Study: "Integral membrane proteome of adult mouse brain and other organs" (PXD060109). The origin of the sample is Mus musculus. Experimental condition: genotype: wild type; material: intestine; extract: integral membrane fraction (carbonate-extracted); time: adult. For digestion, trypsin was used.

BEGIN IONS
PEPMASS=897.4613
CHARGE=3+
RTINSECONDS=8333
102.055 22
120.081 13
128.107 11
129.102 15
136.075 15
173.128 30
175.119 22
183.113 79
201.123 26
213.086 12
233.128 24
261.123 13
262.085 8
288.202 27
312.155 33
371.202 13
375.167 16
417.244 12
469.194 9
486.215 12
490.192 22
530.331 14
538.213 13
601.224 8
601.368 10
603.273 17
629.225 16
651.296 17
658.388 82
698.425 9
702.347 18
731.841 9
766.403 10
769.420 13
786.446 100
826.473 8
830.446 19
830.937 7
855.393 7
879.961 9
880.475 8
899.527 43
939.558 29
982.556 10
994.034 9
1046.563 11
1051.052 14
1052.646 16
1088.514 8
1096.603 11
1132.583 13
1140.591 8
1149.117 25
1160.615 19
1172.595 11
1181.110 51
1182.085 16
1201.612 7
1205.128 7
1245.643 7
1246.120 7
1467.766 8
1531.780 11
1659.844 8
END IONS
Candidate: VTEPYNDLVKEELNM[Oxidation]IQGALELR
Est. probability: 99%
Elemental formula: C117H192N30O40S | Theoretical neutral mass: 2689.3633 Da | Precursor mass error: -0.5 ppm | Intensity explained: 73% | Neutral mass: 2689.362 Da
Ion assignments:
102.055: immonium E
136.075: immonium Y
173.128: a2
175.119: y1
183.113: b2-H2O
201.123: b2
233.128: int(PY-CO)
261.123: int(PY)
262.085: int(NM[Oxidation])
288.202: y2
312.155: b3-H2O
375.167: int(PYN)
417.244: y3
490.192: int(PYND)
530.331: y4
601.368: y5
603.273: int(PYNDL)
658.388: y6
702.347: int(PYNDLV)
766.403: y13++
769.420: y7-NH3
786.446: y7
830.446: y14++
879.961: y15++
899.527: y8
994.034: y17++
1046.563: y9
1051.052: y18++
1132.583: y19++
1149.117: y20-CH4SO++
1160.615: y10
1172.595: y20-NH3++
1181.110: y20++
1245.643: y21++
1531.780: y13
1659.844: y14